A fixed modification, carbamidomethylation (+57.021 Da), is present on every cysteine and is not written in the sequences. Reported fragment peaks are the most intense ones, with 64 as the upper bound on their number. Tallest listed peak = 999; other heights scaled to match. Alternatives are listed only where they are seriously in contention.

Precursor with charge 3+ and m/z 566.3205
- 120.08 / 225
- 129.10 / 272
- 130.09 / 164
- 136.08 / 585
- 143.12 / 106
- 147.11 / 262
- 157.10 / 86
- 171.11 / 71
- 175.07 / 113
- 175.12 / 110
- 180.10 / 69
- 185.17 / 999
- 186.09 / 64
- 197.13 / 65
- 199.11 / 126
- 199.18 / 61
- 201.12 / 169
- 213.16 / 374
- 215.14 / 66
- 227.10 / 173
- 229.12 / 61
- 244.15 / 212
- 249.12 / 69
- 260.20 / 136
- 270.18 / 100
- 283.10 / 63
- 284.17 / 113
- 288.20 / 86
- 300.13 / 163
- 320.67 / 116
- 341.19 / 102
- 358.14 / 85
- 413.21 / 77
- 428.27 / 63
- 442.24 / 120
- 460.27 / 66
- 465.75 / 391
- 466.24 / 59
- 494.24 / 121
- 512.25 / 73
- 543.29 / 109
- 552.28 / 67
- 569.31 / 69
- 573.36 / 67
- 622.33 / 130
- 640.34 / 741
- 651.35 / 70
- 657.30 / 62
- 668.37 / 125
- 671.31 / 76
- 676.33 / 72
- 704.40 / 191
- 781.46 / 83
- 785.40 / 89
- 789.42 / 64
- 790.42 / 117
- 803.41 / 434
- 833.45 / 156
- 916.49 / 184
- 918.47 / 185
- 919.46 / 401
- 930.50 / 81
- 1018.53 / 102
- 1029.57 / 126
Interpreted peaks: y1-H2O (129.10), y1-NH3 (130.09), Y immonium (136.08), y1 (147.11), int. VG (157.10), int. PT-CO (171.11), a2 (185.17), int. GQ (186.09), int. PT (199.11), b2 (213.16), b3 (270.18), y2 (284.17), int. NGQ (300.13), y6^2 (320.67), int. NGQL (413.21), y4 (442.24), int. PTTGH (494.24), y5 (543.29), y6-H2O (622.33), y6 (640.34), b7-NH3 (651.35), b7 (668.37), b8 (781.46), y7-H2O (785.40), y7 (803.41), y8 (916.49), y9 (1029.57)
Suggested sequence: IVGVNGQLIYPTTGHK
Est. probability: 99%
Molecular formula: C77H125N21O22; Calculated mass: 1695.9308 Da; Error: +5.2 ppm; Bond coverage: 10 of 15; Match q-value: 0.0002; Organism: Caenorhabditis elegans; Measured neutral mass: 1695.940 Da; Stretches of unproven order: I1-V2, V4-Q7, T13-G14

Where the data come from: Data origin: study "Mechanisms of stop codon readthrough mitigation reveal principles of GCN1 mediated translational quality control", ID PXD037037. Species listed for the study: Caenorhabditis elegans and Homo sapiens. Proteins were subjected to digestion with trypsin. Run on Q Exactive HF, fragmented with HCD.